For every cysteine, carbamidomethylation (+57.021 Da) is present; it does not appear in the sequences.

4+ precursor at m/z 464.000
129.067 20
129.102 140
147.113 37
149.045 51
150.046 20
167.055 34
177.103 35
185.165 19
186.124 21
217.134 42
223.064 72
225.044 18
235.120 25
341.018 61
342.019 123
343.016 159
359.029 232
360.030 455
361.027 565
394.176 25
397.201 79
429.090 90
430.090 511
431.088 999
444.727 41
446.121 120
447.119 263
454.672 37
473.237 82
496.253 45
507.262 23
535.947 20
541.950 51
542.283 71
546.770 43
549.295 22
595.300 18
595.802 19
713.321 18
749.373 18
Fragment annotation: none
Putative peptide: unknown
Neutral mass: 1851.971 Da

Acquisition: Enzyme used for proteolysis: trypsin. Tandem mass spectra were obtained on LTQ Orbitrap Elite by means of HCD fragmentation.